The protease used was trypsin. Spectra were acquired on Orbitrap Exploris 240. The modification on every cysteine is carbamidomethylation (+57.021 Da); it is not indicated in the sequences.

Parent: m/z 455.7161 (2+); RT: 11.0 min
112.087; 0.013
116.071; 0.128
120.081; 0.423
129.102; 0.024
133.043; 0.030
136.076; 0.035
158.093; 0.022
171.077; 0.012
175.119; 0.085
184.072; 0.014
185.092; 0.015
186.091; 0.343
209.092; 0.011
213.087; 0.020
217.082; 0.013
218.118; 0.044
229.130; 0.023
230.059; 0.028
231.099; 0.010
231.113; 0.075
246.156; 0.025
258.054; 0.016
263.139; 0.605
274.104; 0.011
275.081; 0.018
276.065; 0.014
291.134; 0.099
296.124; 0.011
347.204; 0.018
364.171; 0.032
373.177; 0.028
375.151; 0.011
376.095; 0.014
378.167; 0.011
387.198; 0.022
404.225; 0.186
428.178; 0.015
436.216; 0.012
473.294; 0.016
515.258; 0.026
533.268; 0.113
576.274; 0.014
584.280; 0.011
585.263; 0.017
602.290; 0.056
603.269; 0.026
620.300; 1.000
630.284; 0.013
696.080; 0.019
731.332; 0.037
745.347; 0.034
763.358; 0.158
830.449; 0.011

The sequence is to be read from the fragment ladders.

Converting the precursor at m/z 455.7161 (2+) to neutral mass gives 909.418 Da.

Reading the y ions from the C-terminus, with water plus a proton (19.018) as the start:
y1 175.119: +156.101 = R
y2 246.156: +71.037 = A
y3 347.204: +101.048 = T
y4 404.225: +57.021 = G
y5 533.268: +129.043 = E
y6 620.300: +87.032 = S
y7 763.358: +143.058 = E(+14.02)
The last y ion falls 147.07 short of MH+, which corresponds to F

b-ion ladder, read starting at the N-terminus, from a single proton (1.007):
b(n) 291.134: +290.127 = a gap, left open
b(n) 378.167: +87.033 = S

The matched sequence, FE(me)SEGTAR, has a theoretical mass of 909.419 Da.

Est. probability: 90%
Annotation: 112.087 [imm R-NH3], 120.081 [imm F], 158.093 [y1-NH3], 175.119 [y1], 213.087 [E(me)S-H2O internal], 217.082 [SE internal], 229.130 [y2-NH3], 231.099 [E(me)S internal], 246.156 [y2], 263.139 [a2], 274.104 [SEG internal], 291.134 [b2], 347.204 [y3], 373.177 [y7-H2O++], 375.151 [SEGT internal], 378.167 [b3], 387.198 [y4-NH3], 404.225 [y4], 515.258 [y5-H2O], 533.268 [y5], 602.290 [y6-H2O], 603.269 [y6-NH3], 620.300 [y6], 745.347 [y7-H2O], 763.358 [y7]